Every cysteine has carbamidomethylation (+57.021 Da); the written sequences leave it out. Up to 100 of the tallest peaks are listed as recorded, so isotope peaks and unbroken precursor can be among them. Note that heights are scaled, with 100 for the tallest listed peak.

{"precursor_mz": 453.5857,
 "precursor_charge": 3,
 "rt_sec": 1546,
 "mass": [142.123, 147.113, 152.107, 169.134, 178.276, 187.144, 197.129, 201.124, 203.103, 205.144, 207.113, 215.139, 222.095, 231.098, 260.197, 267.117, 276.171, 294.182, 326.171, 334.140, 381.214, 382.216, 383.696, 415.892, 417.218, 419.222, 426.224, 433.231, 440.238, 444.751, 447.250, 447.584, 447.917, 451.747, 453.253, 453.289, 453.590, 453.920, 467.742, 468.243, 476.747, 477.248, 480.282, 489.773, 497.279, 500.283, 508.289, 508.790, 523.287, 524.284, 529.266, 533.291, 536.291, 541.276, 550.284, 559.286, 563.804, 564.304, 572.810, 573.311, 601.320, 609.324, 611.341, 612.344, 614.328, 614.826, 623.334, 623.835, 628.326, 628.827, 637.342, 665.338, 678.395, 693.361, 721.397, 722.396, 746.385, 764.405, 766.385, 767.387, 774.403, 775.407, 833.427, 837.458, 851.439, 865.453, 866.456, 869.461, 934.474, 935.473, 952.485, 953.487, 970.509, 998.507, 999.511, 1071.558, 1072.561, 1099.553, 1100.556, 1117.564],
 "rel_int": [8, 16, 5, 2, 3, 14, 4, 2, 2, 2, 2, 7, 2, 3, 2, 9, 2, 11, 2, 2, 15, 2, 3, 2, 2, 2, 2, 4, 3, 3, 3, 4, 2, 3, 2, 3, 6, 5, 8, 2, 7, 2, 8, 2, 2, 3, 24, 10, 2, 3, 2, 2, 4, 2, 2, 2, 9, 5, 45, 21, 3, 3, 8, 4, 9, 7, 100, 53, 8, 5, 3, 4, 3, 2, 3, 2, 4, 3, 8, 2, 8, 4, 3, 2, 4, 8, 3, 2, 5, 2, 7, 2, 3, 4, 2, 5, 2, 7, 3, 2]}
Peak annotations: y1 +K = 147.113, y2 +F = 294.182, y3 +S = 381.214, y4 +V = 480.282, y5 +E = 609.324, y6 +H = 746.385, y7^2 +R = 451.747, y8^2 +I = 508.289, y9^2 +E = 572.810, y10^2 +T = 623.334, y10^3 = 415.892, b2 +LT = 215.139, b7^2 = 440.238, b8^2 +V = 489.773, b9^2 +S = 533.291, y2-H2O = 276.171, y9-H2O^2 = 563.804, y10-H2O^2 = 614.328, b2-H2O = 197.129, b3-H2O = 326.171, b9-H2O^2 = 524.284, a2 = 187.144, p-H2O^3 = 447.584, p^3 = 453.590, int TE-CO = 203.103, int TE = 231.098, int TEIR = 500.283, int EIRH = 536.291, y3 isotope = 382.216, p-H2O^3 isotope = 447.917, p^3 isotope = 453.920, y8^2 isotope = 508.790, y9-H2O^2 isotope = 564.304, y9^2 isotope = 573.311, y10-H2O^2 isotope = 614.826, y10^2 isotope = 623.835
Suggested sequence: LTEIRHEVSFK
Confidence in the match: almost certain, 99%
Chemical formula: C61H99N17O18 | Explained intensity: 65% | Bond coverage: 10 of 10 | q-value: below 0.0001 | Precursor neutral mass: 1357.735 Da

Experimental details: The study covers Homo sapiens and Mus musculus. Sample details: genotype: JMJD5 catalytically dead mutant. Proteins were cut into peptides with trypsin. Spectra were acquired by HCD fragmentation; the instrument was Orbitrap Fusion Lumos.